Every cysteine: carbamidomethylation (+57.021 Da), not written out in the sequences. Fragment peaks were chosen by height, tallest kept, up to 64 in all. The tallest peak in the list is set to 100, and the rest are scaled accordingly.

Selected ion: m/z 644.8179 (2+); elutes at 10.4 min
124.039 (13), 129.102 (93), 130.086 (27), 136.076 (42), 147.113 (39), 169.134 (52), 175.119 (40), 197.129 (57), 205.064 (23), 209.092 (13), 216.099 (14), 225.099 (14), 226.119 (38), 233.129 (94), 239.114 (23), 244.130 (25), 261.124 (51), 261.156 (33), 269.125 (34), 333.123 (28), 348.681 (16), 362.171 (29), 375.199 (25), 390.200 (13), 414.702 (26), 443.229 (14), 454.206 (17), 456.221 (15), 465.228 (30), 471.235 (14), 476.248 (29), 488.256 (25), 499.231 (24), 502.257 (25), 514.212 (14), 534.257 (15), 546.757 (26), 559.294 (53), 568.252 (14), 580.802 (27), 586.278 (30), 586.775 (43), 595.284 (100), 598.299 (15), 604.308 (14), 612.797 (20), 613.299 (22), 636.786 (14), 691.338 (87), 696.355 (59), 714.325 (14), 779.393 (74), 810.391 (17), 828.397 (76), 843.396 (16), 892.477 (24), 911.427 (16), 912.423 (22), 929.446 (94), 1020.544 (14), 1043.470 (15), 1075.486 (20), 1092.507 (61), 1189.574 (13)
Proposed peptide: VPYTHSQTNNK, high
Chemical formula: C55H85N17O19 | Precursor mass error: +0.4 ppm | Bonds covered: 10 of 10 | Protein's organism: Homo sapiens | Measured neutral mass: 1287.621 Da
Interpreted peaks:
124.039 13 n/a
129.102 93 y1-H2O
130.086 27 y1-NH3
136.076 42 Y immonium
147.113 39 y1
169.134 52 a2
175.119 40 n/a
197.129 57 b2
205.064 23 n/a
209.092 13 n/a
216.099 14 internal SQ
225.099 14 internal HS
226.119 38 n/a
233.129 94 internal PY-CO
239.114 23 internal TH
244.130 25 y2-NH3
261.124 51 internal PY
261.156 33 y2
269.125 34 n/a
333.123 28 n/a
348.681 16 n/a
362.171 29 internal PYT
375.199 25 y3
390.200 13 n/a
414.702 26 y7++
443.229 14 b4-H2O
454.206 17 internal THSQ
456.221 15 y8-H2O++
465.228 30 y8++
471.235 14 n/a
476.248 29 y4
488.256 25 n/a
499.231 24 internal PYTH
502.257 25 n/a
514.212 14 n/a
534.257 15 n/a
546.757 26 y9++
559.294 53 n/a
568.252 14 n/a
580.802 27 n/a
586.278 30 y10-H2O++
586.775 43 y10-NH3++
595.284 100 y10++
598.299 15 b5
604.308 14 y5
612.797 20 n/a
613.299 22 n/a
636.786 14 n/a
691.338 87 y6
696.355 59 n/a
714.325 14 internal PYTHSQ
779.393 74 n/a
810.391 17 y7-H2O
828.397 76 y7
843.396 16 n/a
892.477 24 n/a
911.427 16 y8-H2O
912.423 22 y8-NH3
929.446 94 y8
1020.544 14 n/a
1043.470 15 n/a
1075.486 20 y9-NH3
1092.507 61 y9
1189.574 13 n/a

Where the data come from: The sample was taken from Homo sapiens. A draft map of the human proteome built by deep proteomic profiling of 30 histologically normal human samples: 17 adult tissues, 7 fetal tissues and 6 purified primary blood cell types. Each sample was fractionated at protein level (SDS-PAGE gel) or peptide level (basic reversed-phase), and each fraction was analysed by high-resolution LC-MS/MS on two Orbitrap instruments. The sample: clinical group: histologically normal; time: adult; material: monocytes; extract: basic reversed-phase peptide fractionation; method: basic reversed-phase fractionation, LTQ Orbitrap Elite; fraction: 25. Digestion protease: trypsin. Fragmentation by HCD.